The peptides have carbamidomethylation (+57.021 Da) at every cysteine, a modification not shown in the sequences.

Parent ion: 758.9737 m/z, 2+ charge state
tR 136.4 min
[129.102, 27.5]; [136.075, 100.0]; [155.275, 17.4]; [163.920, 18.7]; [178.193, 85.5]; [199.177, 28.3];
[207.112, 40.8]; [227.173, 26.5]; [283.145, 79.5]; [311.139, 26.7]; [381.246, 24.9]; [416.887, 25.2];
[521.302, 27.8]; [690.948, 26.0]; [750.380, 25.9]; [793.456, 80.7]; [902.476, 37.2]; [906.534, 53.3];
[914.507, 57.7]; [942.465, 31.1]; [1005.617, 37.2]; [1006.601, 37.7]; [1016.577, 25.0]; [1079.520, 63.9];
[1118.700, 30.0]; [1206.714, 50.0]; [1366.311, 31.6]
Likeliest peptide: LLTALVLPDLLHAK, probable, 90%
Modifications: none; Molecular formula: C72H125N17O18; Precursor mass error: -4.0 ppm; Matched intensity: 28%; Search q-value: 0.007; Observed mass: 1515.933 Da; Order not shown by the fragments: T3-A4, P8-K14
Identified fragments: y7+ = 793.46; y8+ = 906.53; y9+ = 1005.62; y10+ = 1118.70; b2+ = 227.17; y1-H2O+ = 129.10; b4-H2O+ = 381.25; a2+ = 199.18

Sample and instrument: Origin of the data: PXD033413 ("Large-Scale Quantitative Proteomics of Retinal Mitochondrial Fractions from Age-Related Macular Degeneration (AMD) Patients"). Origin (species): Homo sapiens. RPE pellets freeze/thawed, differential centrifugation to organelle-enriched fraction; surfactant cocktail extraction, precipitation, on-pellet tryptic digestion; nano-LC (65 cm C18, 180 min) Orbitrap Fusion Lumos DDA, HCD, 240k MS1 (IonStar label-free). Experimental condition: material: retinal pigment epithelium, organelle-enriched fraction; clinical group: no AMD (Minnesota Grading System stage 1). The proteins had been digested by trypsin. The mass spectrometer was Orbitrap Fusion Lumos.